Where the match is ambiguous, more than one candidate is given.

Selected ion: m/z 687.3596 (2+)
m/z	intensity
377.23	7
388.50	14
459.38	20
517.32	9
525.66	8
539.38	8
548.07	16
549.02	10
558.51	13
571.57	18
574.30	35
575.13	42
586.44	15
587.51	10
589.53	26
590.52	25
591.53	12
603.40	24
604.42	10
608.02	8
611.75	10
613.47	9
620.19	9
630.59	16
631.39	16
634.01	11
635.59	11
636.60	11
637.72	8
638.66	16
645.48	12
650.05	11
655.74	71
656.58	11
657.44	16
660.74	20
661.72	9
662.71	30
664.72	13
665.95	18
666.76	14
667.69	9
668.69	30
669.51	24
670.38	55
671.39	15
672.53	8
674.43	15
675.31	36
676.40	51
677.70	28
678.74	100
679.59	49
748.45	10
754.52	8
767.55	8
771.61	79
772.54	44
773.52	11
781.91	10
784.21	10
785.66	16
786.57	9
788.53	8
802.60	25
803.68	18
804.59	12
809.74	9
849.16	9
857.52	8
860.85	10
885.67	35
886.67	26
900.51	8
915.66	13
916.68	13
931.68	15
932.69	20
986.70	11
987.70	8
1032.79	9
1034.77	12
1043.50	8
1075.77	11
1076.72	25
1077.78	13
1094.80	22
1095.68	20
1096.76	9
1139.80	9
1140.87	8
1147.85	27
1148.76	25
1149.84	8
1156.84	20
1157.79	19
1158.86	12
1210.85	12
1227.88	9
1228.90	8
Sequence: LLDM(ox)NPSQAGIAK
Match confidence: 99%
Precursor mass error: +1.9 ppm
Explained intensity: 26%
Cleavages seen: 9 of 12
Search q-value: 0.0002
Neutral mass: 1372.705 Da
Residues whose order the peaks leave open: I11-K13
Fragment annotation:
  388.50 y4
  459.38 y5
  574.30 y11^2+
  586.44 b5-NH3
  587.51 y6
  603.40 b5
  604.42 b5 isotope
  674.43 y7
  678.74 precursor-H2O^2+
  754.52 y8-NH3
  771.61 y8
  772.54 y8 isotope
  885.67 y9
  886.67 y9 isotope
  915.66 b8
  986.70 b9
  987.70 b9 isotope
  1032.79 y10
  1043.50 b10

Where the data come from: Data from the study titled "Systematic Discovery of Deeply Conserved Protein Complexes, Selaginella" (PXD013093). The sample analysed here came from Selaginella moellendorffii. Protease: trypsin. The instrument in this experiment was Orbitrap Fusion Lumos. The fragment scans are low resolution (about ±0.5 m/z).